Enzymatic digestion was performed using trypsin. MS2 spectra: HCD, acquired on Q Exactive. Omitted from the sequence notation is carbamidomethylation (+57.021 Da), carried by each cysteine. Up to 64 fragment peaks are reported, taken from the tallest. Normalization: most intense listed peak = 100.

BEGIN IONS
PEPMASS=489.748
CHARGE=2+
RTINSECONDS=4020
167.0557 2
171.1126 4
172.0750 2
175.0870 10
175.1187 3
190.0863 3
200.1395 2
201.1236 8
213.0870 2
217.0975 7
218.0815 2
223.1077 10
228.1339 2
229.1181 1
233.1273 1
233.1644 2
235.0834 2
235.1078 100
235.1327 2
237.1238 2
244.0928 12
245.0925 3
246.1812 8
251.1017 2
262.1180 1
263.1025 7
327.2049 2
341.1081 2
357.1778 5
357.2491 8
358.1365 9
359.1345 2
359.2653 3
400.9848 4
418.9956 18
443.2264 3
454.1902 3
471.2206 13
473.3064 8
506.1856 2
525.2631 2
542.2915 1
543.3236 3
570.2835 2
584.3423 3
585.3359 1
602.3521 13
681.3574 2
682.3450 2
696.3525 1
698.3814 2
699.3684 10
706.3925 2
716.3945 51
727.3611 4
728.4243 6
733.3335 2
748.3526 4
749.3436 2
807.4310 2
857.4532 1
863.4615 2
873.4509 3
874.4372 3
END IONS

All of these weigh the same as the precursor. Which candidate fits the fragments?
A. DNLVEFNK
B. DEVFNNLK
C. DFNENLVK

Candidate C.

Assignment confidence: near certain, 99%
Fragment matches: 246.1812 -> y2 | 359.2653 -> y3 | 473.3064 -> y4 | 602.3521 -> y5 | 716.3945 -> y6 | 863.4615 -> y7 | 263.1025 -> b2 | 506.1856 -> b4 | 584.3423 -> y5-H2O | 698.3814 -> y6-H2O | 699.3684 -> y6-NH3 | 245.0925 -> b2-H2O | 359.1345 -> b3-H2O | 235.1078 -> a2 | 200.1395 -> internal NL-CO | 228.1339 -> internal NL | 244.0928 -> internal NE | 262.1180 -> internal FN | 327.2049 -> internal NLV | 357.1778 -> internal ENL | 358.1365 -> internal NEN | 471.2206 -> internal NENL